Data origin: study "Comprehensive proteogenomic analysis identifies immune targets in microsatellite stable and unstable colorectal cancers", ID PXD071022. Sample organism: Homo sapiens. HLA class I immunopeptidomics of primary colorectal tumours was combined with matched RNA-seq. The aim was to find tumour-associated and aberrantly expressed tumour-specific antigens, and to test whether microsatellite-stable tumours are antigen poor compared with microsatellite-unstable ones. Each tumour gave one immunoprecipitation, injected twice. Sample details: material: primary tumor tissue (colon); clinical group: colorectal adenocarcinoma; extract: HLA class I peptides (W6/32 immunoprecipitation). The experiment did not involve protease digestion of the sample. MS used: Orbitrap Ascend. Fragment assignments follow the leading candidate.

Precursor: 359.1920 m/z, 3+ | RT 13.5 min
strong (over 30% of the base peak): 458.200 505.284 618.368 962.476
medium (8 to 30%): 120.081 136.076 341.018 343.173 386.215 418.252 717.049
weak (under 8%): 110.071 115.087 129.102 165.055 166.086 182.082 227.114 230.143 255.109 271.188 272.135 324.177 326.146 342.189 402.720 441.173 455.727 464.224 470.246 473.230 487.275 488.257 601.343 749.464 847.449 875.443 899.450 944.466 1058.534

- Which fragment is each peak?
  m/z 618.368: y5
m/z 402.720: y7(2+)
m/z 272.135: b2
m/z 343.173: b3
m/z 458.200: b4
m/z 944.466: b8
m/z 601.343: y5-NH3
m/z 255.109: b2-NH3
m/z 326.146: b3-NH3
m/z 441.173: b4-NH3
m/z 464.224: b8-NH3(2+)
m/z 487.275: SRRS internal

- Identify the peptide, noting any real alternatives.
  DRADSRRSL, high, 99%

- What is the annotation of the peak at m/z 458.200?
  The peak at m/z 458.200 is assigned to b4, which represents the first 4 residues (DRAD), charge 1+.

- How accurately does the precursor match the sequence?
  By calculation the m/z is 359.1916, which means an error of +1.1 ppm.

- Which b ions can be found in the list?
  b2, b3, b4 and b8.

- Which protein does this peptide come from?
  T-cell surface glycoprotein CD4 (CD4, P01730), residues 78 to 86.